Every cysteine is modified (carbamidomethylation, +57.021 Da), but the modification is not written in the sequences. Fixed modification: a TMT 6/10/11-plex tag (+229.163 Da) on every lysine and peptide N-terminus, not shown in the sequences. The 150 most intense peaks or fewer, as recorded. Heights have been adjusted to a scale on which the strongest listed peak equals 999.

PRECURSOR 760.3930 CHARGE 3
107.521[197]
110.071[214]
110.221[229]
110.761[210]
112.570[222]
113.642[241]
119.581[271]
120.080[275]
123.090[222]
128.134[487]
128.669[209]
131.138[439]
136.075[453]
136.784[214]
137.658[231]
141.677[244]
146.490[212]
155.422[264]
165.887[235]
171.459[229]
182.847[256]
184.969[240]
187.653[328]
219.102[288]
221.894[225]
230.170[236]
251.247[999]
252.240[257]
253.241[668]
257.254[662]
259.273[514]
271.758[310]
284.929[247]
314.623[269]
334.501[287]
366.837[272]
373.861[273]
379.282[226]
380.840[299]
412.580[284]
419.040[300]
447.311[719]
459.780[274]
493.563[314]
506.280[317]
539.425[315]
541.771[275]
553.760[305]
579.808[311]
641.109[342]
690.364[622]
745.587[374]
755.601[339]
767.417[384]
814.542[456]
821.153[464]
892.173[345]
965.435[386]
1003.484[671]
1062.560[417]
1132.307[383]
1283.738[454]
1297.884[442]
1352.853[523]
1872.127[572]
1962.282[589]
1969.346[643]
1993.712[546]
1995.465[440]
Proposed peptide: EFPSPTDFYENYIAK
Estimated confidence: 90%
Modified residues: only the fixed ones
Monoisotopic mass: 2278.1563 Da
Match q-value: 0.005
Measured neutral mass: 2278.157 Da
Fragment assignments: 120.080 imm. F | 128.134 tag reporter | 131.138 tag reporter | 136.075 imm. Y | 230.170 cleaved tag | 447.311 y2 | 506.280 b2 | 690.364 b4 | 1003.484 b7

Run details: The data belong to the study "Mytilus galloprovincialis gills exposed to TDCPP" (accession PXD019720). The sample was sourced from Mytilus galloprovincialis. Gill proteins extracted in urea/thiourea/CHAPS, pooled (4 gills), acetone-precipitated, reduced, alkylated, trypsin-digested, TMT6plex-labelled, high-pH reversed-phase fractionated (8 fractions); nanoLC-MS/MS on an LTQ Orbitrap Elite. The sample: run type: fraction series; material: gills; mixed conditions: control, solvent control (acetone) and TDCPP 10 µg/L at 7 and 28 days; extract: high pH reversed-phase peptide fraction; fraction: fraction 5. Peptides were produced with trypsin as the protease. Data were collected on LTQ Orbitrap Elite.